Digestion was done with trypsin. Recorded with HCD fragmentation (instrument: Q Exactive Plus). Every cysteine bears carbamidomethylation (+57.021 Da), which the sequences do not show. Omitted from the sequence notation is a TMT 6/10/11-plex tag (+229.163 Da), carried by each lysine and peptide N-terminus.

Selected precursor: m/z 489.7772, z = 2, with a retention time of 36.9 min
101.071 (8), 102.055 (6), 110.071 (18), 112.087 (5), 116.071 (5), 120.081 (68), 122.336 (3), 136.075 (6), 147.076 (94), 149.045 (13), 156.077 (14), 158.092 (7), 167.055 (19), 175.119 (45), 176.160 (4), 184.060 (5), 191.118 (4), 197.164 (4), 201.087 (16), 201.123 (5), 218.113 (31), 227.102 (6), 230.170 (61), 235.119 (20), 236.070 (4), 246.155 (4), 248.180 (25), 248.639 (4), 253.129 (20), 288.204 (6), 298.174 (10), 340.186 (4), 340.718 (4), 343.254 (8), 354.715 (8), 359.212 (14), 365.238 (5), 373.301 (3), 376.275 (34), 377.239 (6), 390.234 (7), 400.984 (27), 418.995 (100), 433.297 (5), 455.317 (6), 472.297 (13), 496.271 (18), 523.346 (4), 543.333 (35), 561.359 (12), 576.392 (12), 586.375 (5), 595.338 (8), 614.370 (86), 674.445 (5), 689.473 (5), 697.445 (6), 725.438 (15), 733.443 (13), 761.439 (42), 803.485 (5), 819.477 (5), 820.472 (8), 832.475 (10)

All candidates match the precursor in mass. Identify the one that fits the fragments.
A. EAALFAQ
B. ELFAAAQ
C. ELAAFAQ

C, sequence ELAAFAQ.

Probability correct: 98%
Matched peaks: 101.071 [Q immonium] | 102.055 [E immonium] | 120.081 [F immonium] | 147.076 [y1] | 201.087 [y2-NH3] | 218.113 [y2] | 230.170 [cleaved tag] | 359.212 [b1] | 472.297 [b2] | 543.333 [b3] | 586.375 [a4] | 614.370 [b4] | 733.443 [a5] | 761.439 [b5] | 832.475 [b6]